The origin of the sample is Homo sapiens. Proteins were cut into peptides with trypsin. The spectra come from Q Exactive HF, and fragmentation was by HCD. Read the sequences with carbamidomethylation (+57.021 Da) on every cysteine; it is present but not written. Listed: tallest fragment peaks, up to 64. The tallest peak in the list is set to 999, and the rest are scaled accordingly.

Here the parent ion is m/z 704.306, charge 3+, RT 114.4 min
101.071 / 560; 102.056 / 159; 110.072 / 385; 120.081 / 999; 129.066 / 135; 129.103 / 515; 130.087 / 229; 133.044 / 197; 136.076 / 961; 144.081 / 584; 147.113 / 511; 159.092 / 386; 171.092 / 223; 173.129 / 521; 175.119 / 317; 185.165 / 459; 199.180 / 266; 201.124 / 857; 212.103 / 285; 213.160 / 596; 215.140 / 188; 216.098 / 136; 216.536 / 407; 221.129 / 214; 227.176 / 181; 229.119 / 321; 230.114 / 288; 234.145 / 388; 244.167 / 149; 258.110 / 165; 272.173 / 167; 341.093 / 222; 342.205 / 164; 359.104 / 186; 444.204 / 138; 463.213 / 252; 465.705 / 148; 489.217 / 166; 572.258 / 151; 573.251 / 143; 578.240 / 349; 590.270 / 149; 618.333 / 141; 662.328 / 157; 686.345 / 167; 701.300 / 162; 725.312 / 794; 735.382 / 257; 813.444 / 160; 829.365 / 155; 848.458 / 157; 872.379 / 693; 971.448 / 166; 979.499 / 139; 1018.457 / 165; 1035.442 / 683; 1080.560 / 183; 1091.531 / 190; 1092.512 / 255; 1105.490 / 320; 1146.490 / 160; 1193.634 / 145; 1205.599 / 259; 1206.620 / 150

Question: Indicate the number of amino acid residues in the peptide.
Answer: Residue count: 17.

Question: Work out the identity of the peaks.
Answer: a1 (101.071), immonium E (102.056), immonium F (120.081), y1-H2O (129.103), y1-NH3 (130.087), immonium C(cam) (133.044), immonium Y (136.076), y1 (147.113), internal QT-H2O (212.103), internal IT (215.140), b2 (216.098), internal QT (230.114), y2 (234.145), internal EQ (258.110), b3-NH3 (359.104), y4 (463.213), b4 (489.217), y9-H2O²⁺ (573.251), y5 (578.240), b6-H2O (701.300), y6 (725.312), y7 (872.379), y8 (1035.442)

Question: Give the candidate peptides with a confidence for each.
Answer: QSCITEQTQYFFDNDSK (prob. 0.99)

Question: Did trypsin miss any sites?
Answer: No missed sites.